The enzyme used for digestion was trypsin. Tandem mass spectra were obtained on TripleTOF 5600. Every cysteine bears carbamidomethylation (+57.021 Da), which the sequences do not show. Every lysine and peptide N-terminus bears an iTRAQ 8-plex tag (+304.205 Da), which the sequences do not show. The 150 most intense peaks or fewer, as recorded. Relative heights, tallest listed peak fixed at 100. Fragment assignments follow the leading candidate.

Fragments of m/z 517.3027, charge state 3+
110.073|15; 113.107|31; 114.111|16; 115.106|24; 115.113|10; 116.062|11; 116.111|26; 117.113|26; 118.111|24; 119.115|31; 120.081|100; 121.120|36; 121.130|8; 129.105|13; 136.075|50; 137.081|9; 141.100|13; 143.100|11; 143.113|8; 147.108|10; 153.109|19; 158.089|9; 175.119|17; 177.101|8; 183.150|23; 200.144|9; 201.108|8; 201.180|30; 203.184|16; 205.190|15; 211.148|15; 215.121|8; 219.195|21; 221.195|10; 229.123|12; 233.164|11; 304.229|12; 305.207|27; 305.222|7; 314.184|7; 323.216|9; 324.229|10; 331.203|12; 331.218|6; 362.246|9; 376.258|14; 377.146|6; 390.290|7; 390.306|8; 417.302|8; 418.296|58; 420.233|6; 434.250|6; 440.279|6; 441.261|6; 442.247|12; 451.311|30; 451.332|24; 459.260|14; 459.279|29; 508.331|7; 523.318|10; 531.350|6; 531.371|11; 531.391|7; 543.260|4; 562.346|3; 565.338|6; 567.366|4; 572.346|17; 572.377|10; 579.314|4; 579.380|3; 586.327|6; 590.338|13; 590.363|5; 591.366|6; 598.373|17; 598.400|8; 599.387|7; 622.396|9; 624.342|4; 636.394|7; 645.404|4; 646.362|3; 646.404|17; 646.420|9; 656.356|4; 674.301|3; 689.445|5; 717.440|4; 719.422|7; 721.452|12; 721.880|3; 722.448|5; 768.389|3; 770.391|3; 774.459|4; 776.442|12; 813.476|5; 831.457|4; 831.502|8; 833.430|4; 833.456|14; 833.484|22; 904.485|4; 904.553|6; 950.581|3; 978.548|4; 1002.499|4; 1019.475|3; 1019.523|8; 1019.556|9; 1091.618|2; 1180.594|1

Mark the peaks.
175.12: y1+ +R | 331.20: y3+ +VG | 459.26: y4+ +Q | 572.35: y5+ +I | 719.42: y6+ +F | 776.44: y7+ +G | 833.46: y8+ +G | 904.49: y9+ +A | 1019.52: y10+ +N[+0.9840] | 418.30: b1+ +I | 531.37: b2+ +L | 646.40: b3+ +N[+0.9840] | 717.44: b4+ +A | 774.46: b5+ +G | 831.50: b6+ +G | 978.55: b7+ +F | 1091.62: b8+ +I | 158.09: y1-NH3+ | 314.18: y3-NH3+ | 442.25: y4-NH3+ | 1002.50: y10-NH3+ | 813.48: b6-H2O+ | 390.31: a1+ | 689.45: a4+ | 113.11: tag reporter | 114.11: tag reporter | 115.11: tag reporter | 115.11: tag reporter | 116.11: tag reporter | 117.11: tag reporter | 118.11: tag reporter | 119.12: tag reporter | 121.12: tag reporter

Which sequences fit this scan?
- ILN[+0.9840]AGGFIQVGR - 99%

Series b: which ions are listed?
b1, b2, b3, b4, b5, b6, b7 and b8.

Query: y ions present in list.
y1, y3, y4, y5, y6, y7, y8, y9 and y10.